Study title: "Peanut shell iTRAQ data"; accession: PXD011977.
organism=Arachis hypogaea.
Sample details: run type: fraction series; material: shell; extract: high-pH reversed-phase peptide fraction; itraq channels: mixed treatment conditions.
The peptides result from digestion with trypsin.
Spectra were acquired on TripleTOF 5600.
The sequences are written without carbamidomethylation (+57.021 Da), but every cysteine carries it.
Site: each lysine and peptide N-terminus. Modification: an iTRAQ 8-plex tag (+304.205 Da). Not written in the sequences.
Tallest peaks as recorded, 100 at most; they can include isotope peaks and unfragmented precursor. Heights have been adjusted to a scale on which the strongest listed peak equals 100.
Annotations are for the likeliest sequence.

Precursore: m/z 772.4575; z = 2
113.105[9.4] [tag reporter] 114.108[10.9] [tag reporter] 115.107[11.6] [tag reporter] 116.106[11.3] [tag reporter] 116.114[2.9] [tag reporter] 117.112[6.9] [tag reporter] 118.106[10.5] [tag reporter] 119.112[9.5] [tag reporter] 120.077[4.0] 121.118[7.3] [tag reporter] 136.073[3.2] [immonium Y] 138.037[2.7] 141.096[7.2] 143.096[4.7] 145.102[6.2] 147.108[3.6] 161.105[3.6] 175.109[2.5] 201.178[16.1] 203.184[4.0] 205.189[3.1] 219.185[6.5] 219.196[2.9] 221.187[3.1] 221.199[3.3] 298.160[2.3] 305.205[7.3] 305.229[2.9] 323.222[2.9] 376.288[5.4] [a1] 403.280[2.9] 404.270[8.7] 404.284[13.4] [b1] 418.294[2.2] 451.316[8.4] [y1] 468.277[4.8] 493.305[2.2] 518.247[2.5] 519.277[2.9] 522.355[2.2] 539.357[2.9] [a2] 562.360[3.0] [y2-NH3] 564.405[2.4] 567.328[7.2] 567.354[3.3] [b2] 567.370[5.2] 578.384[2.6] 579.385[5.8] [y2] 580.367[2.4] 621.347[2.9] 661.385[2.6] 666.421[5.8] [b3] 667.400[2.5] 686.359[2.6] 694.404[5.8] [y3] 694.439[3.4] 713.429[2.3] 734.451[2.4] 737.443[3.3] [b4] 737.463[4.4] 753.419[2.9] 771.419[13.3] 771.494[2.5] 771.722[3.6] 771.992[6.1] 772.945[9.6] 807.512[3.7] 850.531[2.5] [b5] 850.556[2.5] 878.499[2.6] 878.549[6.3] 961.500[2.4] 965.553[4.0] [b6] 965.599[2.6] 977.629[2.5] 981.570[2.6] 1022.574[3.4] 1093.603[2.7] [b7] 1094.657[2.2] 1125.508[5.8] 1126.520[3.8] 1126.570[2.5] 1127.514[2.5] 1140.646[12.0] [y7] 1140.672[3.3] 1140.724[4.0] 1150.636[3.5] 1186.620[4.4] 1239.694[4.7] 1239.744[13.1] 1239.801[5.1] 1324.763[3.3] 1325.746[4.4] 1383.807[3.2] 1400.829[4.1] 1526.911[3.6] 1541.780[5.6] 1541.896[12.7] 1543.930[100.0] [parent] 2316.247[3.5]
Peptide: VYVAIDQK [0.99]
Mass error: -14.7 ppm | Cleavages seen: 7 of 7 | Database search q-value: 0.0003 | Precursor neutral mass: 1542.900 Da | Order taken from the database: none